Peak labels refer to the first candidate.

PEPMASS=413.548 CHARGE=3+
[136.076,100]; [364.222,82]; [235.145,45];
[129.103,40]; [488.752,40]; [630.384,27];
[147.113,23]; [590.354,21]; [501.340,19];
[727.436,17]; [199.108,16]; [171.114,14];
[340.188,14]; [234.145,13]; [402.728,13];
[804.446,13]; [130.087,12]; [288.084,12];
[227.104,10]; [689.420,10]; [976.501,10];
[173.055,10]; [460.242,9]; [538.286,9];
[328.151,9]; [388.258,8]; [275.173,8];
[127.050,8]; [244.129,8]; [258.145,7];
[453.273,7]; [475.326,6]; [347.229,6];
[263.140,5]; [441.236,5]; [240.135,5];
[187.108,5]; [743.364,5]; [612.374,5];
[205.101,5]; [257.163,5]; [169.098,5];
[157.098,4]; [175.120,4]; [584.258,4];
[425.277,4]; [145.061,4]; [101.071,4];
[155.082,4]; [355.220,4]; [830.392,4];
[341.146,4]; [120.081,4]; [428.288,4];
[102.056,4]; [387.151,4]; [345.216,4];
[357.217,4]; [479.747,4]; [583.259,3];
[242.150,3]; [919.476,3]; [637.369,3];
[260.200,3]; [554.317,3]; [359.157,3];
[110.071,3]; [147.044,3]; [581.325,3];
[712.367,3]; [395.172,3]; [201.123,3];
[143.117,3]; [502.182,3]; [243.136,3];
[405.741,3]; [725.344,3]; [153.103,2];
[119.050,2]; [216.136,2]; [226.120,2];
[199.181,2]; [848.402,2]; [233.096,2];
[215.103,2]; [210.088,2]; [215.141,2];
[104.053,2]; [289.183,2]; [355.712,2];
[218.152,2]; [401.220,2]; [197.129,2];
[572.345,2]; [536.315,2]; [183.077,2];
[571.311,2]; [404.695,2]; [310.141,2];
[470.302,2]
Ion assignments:
136.08,Y immonium
235.15,a2
129.10,y1-18
488.75,y9(2+)
147.11,y1
590.35,y5
234.15,y2
402.73,y7(2+)
804.45,y7
130.09,y1-17
288.08,int. GDD
689.42,y6
976.50,y9
173.06,int. GD
460.24,y8(2+)
538.29,y10(2+)
244.13,int. DK
475.33,y4
347.23,y3
263.14,b2
187.11,int. DV-28
157.10,int. VG
145.06,int. GD-28
387.15,int. VGDD
345.22,y6(2+)
357.22,int. DKI
479.75,y9-18(2+)
919.48,y8
201.12,int. IS
216.14,y2-18
215.10,int. DV
572.35,y5-18
Call: YVGDDVDKISK
How sure: very high, 99%
Mods: none
Chemical formula: C54H87N13O20
Monoisotopic mass: 1237.6190 Da
Protein's organism: Methanococcus maripaludis
Residues the ladder does not order: none

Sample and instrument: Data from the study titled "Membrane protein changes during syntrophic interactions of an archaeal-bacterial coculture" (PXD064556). The study covers Nitratidesulfovibrio vulgaris str. Hildenborough and Methanococcus maripaludis S2. Recorded for this sample: treatment: monoculture; material: whole cells; medium: CCMA medium, anaerobic, 37 °C; time: stationary phase. Protease for the digest: trypsin. Acquisition details: instrument Orbitrap Exploris 480, fragmentation HCD.